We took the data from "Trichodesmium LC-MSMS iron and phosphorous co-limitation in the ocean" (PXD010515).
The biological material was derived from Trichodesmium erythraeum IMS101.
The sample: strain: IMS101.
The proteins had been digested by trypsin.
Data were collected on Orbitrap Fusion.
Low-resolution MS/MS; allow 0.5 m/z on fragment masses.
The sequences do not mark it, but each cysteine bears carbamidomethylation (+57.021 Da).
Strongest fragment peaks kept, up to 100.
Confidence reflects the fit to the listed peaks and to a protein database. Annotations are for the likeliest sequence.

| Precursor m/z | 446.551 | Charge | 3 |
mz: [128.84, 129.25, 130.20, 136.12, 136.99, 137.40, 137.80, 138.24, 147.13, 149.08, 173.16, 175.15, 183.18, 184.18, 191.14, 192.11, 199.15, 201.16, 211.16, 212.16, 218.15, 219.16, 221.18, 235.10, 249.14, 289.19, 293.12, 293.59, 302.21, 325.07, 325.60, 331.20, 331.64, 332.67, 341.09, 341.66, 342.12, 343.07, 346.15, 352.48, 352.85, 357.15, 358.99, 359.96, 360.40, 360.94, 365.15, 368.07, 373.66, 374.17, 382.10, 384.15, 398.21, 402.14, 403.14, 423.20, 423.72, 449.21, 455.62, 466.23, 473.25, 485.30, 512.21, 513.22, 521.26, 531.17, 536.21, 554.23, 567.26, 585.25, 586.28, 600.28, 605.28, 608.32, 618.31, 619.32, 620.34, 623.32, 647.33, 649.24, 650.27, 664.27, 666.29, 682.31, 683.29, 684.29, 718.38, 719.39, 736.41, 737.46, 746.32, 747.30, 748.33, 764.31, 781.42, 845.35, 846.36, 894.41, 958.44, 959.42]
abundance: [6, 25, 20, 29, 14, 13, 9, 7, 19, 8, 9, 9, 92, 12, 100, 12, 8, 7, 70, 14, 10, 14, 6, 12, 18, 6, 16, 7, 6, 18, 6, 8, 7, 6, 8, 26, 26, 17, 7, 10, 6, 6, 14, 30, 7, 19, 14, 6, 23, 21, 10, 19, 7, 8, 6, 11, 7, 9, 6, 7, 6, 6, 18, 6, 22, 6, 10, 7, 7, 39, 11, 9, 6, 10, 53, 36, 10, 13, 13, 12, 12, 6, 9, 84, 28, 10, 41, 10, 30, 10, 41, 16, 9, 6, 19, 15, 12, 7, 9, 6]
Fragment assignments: y1 +K at 147.13, y2 +A at 218.15, y3 +M(ox) at 365.15, y3²⁺ at 183.18, y4 +M(ox) at 512.21, y5 +H at 649.24, y5²⁺ at 325.07, y6 +P at 746.32, y6²⁺ at 373.66, b2 +AF at 219.16, a2 at 191.14, Y immonium at 136.12, y4 isotope at 513.22, y6 isotope at 747.30
Best candidate: AFPLYPHM(ox)M(ox)AK
ID confidence: 99%
Elemental formula: C62H92N14O15S2 | Theoretical neutral mass: 1336.6308 Da | Cleavages seen: 7 of 10 | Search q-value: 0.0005 | Taxon: Trichodesmium erythraeum | Neutral mass: 1336.631 Da | Residues the ladder does not order: A1-F2, P3-Y5